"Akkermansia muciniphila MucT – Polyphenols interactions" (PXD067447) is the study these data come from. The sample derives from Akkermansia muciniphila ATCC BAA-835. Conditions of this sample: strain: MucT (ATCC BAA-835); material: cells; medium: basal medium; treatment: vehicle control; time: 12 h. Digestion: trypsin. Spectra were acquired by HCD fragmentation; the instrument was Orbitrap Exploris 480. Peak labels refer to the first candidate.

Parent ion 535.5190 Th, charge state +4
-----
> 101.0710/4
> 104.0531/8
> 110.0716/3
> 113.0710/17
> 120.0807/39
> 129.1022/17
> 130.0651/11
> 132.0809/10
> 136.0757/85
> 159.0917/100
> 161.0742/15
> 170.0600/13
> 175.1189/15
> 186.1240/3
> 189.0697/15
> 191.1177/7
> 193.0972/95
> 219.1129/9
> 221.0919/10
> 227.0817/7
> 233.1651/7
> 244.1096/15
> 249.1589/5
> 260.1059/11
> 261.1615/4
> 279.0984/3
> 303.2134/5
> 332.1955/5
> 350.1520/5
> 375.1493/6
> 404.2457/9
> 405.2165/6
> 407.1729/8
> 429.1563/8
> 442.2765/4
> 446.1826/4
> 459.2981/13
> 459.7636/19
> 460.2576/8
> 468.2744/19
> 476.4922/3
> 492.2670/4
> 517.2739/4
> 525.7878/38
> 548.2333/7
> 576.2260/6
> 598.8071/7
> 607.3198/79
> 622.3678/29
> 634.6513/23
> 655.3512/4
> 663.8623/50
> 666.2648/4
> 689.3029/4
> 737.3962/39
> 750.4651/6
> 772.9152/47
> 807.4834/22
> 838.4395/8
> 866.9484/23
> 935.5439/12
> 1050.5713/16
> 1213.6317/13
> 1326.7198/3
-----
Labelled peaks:
175.12: y1 +R
303.21: y2 +K
622.37: y5 +YGV
750.47: y6 +K
807.48: y7 +G
404.25: y7++
935.54: y8 +Q
468.27: y8++
1050.57: y9 +D
525.79: y9++
1213.63: y10 +Y
607.32: y10++
405.22: y10+++
1326.72: y11 +L
663.86: y11++
737.40: y12++ +F
772.92: y13++ +A
838.44: y14++ +M
866.95: y15++ +G
221.09: b2 +GY
407.17: b3 +W
666.26: b6 +GMA
442.28: y4-NH3
459.76: y8-NH3++
517.27: y9-NH3++
598.81: y10-NH3++
655.35: y11-NH3++
446.18: b4-H2O
193.10: a2
161.07: int. GM-CO
186.12: int. GK
189.07: int. GM
191.12: int. AF-CO
219.11: int. AF
233.17: int. FL-CO
244.11: int. WG
260.11: int. GMA
261.16: int. FL
279.10: int. YD
332.20: int. AFL
350.15: int. YW
375.15: int. WGM
101.07: Q immonium
104.05: M immonium
120.08: F immonium
136.08: Y immonium
159.09: W immonium
Sequence: GYWGMAFLYDQGKYGVKR (0.99)
Modifications: none; Chemical formula: C101H143N25O25S; Error: +2.9 ppm; Bond coverage: 14 of 17; Taxon: Akkermansia muciniphila; Order not fixed by the main ion series: G1-Y2, Y14-V16